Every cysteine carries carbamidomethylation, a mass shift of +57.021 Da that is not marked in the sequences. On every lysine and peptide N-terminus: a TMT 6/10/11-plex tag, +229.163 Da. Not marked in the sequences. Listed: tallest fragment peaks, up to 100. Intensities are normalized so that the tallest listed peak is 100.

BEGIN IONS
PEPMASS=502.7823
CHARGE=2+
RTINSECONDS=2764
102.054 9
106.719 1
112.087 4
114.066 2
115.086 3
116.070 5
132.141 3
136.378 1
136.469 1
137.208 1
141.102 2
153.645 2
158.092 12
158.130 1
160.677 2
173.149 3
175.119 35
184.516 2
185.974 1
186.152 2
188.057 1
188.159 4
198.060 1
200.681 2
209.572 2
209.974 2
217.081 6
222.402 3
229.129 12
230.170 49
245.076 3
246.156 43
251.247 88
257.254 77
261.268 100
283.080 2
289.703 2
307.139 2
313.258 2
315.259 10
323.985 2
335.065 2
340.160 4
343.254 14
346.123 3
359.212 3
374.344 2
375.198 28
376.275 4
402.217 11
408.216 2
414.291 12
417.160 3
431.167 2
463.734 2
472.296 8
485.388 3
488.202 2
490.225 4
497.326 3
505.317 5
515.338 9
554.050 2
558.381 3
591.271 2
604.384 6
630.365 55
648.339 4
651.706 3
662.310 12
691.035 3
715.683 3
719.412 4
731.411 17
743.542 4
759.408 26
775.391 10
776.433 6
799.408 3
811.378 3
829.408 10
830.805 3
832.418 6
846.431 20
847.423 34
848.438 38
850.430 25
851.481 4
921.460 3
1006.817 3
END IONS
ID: unknown
Measured neutral mass: 1003.550 Da

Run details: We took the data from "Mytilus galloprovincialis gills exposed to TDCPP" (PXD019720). Sample organism: Mytilus galloprovincialis. The sample: run type: fraction series; material: gills; mixed conditions: control, solvent control (acetone) and TDCPP 10 µg/L at 7 and 28 days; extract: high pH reversed-phase peptide fraction; fraction: fraction 1. Protein digestion was performed with trypsin. Spectra from LTQ Orbitrap Elite.